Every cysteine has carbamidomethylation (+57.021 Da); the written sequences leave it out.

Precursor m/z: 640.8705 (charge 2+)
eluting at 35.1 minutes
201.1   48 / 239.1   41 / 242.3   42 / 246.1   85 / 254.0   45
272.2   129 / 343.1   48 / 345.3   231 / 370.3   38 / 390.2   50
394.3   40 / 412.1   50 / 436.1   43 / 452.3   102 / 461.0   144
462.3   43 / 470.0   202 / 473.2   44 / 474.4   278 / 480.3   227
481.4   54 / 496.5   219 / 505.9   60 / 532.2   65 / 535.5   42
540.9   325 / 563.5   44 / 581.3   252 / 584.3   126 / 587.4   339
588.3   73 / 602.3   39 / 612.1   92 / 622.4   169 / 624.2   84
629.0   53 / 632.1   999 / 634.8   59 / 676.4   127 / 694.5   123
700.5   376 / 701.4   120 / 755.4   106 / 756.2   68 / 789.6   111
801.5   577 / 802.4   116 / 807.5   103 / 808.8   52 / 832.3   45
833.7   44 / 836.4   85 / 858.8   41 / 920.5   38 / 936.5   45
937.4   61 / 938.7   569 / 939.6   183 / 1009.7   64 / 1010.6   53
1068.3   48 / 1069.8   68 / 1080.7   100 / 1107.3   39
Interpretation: SLAAHTLIEVAR (confidence 0.99)
Modifications: none | Molecular formula: C56H97N17O17 | Monoisotopic mass: 1279.7248 Da | Error: +1.3 ppm | Bonds covered: 9 of 11 | Protein match: Bacterial SCP orthologue domain-containing protein (H641_07447, U1EVQ4) | Residues: 75-86 | Organism: Cutibacterium granulosum | Residues whose order the peaks leave open: S1-L2, A11-R12
Fragment assignments:
201.1	b2
246.1	y2
272.2	b3
345.3	y3
452.3	a5
461.0	y8-H2O(2+)
462.3	b5-H2O
470.0	y8(2+)
474.4	y4
480.3	b5
481.4	b5 iso1
496.5	y9-H2O(2+)
540.9	y10(2+)
563.5	b6-H2O
581.3	b6
587.4	y5
588.3	y5 iso1
632.1	parent-H2O(2+)
676.4	b7-H2O
694.5	b7
700.5	y6
701.4	y6 iso1
789.6	b8-H2O
801.5	y7
802.4	y7 iso1
807.5	b8
920.5	y8-H2O
936.5	b9
938.7	y8
939.6	y8 iso1
1009.7	y9
1080.7	y10

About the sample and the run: Source organism: Cutibacterium granulosum DSM 20700. Protease: trypsin. Fragmentation by CID; spectra measured on Orbitrap Fusion Lumos. Low-resolution MS/MS; allow 0.5 m/z on fragment masses.